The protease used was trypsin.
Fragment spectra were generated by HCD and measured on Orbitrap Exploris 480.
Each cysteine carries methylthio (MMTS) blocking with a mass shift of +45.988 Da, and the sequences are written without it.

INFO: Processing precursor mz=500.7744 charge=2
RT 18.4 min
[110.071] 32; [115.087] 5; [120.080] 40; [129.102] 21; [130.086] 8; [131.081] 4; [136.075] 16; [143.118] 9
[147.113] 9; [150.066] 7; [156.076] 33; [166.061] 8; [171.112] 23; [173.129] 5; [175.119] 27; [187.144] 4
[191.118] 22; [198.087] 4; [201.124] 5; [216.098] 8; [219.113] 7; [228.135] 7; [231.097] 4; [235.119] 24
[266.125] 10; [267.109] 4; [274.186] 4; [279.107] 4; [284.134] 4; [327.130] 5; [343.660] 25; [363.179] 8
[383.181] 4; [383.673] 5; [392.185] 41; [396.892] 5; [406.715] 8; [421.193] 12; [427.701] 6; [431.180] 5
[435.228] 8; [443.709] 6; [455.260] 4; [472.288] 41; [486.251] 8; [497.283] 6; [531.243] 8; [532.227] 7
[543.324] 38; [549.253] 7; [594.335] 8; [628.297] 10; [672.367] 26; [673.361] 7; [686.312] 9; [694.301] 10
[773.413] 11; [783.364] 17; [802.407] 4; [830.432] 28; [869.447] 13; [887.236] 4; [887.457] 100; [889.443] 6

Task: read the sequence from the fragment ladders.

The precursor sits at m/z 500.7744 with charge 2+, so the neutral mass is 999.534 Da.

Series: y; read from: C-terminus; start: water plus a proton (19.018):
y1 175.119: +156.101 = R
y2 274.186: +99.067 = V
y4 472.288: +198.102 = a gap that fits P + T (order open)
y5 543.324: +71.036 = A
y6 672.367: +129.043 = E
y7 773.413: +101.046 = T
y8 830.432: +57.019 = G
y9 887.457: +57.025 = G
Going from the last y ion to the whole peptide (MH+): 113.08 = L/I

b ladder as read from the N-terminus, with a proton (1.007) as the base:
b2 171.112: +170.105 = a gap that fits A + V, or G + L/I (order open)
b3 228.135: +57.023 = G

Sequence with mass gaps: LGGTEA<gap 198.102>VR. L is written for L/I.

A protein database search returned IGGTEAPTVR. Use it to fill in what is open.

PT accounts for the 198.102 gap (calc. 198.100).
Calculated mass 999.535 Da; observed 999.534 Da.

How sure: 99%
Matched peaks:
a(2)	143.118
b(2)	171.112
y(1)	175.119
int GGT-H2O	198.087
int GGT	216.098
b(3)	228.135
y(2)	274.186
y(8)-H2O(2+)	406.715
y(9)-H2O(2+)	435.228
y(4)-NH3	455.260
y(4)	472.288
y(5)	543.324
y(6)	672.367
y(7)	773.413
y(8)	830.432
y(9)-H2O	869.447
y(9)	887.457